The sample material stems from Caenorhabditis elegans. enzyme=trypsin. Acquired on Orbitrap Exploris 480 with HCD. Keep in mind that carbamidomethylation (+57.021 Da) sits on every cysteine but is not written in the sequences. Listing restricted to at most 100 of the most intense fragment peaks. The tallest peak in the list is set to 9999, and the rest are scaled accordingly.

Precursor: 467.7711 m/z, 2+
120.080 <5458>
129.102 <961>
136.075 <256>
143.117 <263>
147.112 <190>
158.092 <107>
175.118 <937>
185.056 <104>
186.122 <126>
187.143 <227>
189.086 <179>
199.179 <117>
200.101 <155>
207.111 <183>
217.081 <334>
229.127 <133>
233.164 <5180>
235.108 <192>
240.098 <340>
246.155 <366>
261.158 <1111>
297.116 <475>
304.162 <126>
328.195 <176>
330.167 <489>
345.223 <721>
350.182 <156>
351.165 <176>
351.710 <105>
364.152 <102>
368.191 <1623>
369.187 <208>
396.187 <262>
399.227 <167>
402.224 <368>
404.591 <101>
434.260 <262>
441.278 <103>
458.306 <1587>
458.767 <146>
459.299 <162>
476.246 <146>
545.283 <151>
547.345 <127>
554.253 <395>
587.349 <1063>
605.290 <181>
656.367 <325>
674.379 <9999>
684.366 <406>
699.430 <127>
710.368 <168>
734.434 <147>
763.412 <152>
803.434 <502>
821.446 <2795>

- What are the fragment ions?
  175.118 y1 +R; 246.155 y2 +A; 345.223 y3 +V; 458.306 y4 +L; 587.349 y5 +E; 674.379 y6 +S; 821.446 y7 +F; 261.158 b2 +LF; 158.092 y1-NH3; 229.127 y2-NH3; 328.195 y3-NH3; 441.278 y4-NH3; 656.367 y6-H2O; 803.434 y7-H2O; 402.224 y7-H2O(2+); 233.164 a2; 458.767 precursor-H2O(2+); 189.086 int. SE-CO; 207.111 int. FS-CO; 217.081 int. SE; 235.108 int. FS; 330.167 int. SEL; 120.080 immonium F

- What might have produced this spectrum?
  LFSELVAR
Conf.: very high

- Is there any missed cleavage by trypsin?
  It has none.

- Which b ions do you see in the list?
  b2.

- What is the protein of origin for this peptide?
  Ran GTPase-activating protein 2 (ran-2, P34342), residues 936 to 943.

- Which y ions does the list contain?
  y1, y2, y3, y4, y5, y6 and y7.